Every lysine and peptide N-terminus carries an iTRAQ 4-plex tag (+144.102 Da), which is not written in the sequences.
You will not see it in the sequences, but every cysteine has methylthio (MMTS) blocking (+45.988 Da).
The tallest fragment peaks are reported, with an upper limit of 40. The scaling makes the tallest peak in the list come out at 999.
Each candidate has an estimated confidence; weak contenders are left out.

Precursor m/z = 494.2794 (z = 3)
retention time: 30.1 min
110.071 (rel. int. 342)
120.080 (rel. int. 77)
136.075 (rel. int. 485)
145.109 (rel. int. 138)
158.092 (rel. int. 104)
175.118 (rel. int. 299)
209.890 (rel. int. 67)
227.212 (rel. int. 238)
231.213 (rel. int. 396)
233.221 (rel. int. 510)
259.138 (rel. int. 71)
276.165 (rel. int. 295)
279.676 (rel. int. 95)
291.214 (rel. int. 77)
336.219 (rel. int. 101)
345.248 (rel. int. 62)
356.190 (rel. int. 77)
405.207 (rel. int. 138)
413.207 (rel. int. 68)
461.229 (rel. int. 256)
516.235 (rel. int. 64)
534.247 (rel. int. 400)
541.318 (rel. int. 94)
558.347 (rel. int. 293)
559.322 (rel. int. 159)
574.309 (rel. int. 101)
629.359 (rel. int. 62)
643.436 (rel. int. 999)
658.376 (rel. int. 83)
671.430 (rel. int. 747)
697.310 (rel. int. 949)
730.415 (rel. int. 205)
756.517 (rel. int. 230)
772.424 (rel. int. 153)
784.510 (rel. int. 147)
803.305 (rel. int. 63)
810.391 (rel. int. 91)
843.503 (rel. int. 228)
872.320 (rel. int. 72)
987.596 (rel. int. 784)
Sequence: RISGLIYEETR
Match probability: 99%
Modifications: only the fixed ones
Calculated mass: 1479.8167 Da
Precursor mass error: -0.2 ppm
Matched intensity: 58%
Backbone bonds with an ion: 7 of 10
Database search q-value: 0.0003
Measured neutral mass: 1479.816 Da
Ions assigned: immonium Y = 136.075 | cleaved tag = 145.109 | y1-NH3 = 158.092 | y1 = 175.118 | y2-NH3 = 259.138 | y2 = 276.165 | b4 2+ = 279.676 | b5 2+ = 336.219 | y3 = 405.207 | y4-H2O = 516.235 | y4 = 534.247 | b4-NH3 = 541.318 | b4 = 558.347 | a5 = 643.436 | b5 = 671.430 | y5 = 697.310 | a6 = 756.517 | b6 = 784.510 | y6 = 810.391

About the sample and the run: Species in the dataset: Triticum aestivum and Triticum turgidum subsp. durum. Sample details: material: wholemeal flour (grain); extract: total extractable protein (50% 1-propanol, Tris-HCl, DTT), tryptic peptides; itraq mix: control cultivar (114, 116) and ATI-silenced line (115, 117). The protein sample was treated with trypsin for digestion. These spectra were measured on Q Exactive HF.